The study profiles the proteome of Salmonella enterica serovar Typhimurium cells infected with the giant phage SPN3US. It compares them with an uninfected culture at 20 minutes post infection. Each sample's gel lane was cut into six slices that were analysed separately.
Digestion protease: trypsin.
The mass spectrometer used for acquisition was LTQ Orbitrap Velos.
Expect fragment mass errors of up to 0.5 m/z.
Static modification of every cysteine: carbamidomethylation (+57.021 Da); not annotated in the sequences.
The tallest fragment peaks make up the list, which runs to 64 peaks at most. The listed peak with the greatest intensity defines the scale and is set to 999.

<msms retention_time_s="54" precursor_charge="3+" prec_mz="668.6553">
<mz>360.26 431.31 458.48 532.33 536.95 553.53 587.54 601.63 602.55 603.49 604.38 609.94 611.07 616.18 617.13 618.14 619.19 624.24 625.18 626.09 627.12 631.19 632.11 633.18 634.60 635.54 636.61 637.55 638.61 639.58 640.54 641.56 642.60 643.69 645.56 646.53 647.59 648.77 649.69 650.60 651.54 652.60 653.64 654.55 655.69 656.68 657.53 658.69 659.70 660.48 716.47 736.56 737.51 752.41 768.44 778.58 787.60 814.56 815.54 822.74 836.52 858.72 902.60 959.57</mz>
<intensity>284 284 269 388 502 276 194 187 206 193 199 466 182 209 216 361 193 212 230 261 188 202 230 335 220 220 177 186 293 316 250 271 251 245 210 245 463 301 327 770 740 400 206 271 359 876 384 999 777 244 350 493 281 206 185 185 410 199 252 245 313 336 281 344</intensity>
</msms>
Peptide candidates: unidentified